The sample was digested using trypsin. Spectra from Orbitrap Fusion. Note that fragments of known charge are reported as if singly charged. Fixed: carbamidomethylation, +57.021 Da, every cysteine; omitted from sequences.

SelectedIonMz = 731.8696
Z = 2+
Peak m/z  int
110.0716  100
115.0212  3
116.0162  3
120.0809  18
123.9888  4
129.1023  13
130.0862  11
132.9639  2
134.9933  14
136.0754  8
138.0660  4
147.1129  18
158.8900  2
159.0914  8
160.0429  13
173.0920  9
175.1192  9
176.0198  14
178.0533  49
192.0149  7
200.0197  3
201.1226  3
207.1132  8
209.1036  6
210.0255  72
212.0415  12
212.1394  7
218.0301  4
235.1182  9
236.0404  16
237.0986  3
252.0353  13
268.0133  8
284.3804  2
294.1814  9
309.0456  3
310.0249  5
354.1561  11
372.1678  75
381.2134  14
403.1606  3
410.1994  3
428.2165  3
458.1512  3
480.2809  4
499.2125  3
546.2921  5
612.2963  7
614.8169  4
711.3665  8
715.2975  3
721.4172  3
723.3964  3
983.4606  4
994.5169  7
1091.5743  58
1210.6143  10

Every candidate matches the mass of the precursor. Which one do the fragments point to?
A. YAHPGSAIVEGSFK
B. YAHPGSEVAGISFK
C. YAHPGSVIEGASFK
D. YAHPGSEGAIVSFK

Candidate D, YAHPGSEGAIVSFK.

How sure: confident, 99%
Ion assignments: 110.0716 [imm(H)]; 120.0809 [imm(F)]; 129.1023 [y1-H2O]; 130.0862 [y1-NH3]; 136.0754 [imm(Y)]; 147.1129 [y1]; 207.1132 [a2]; 209.1036 [int(AH)]; 235.1182 [int(HP)]; 294.1814 [y2]; 354.1561 [b3-H2O]; 372.1678 [b3]; 381.2134 [y3]; 480.2809 [y4]; 499.2125 [int(PGSEGA)]; 546.2921 [y11++]; 614.8169 [y12++]; 721.4172 [y7]; 983.4606 [b10]; 994.5169 [y10]; 1091.5743 [y11]; 1210.6143 [y12-H2O]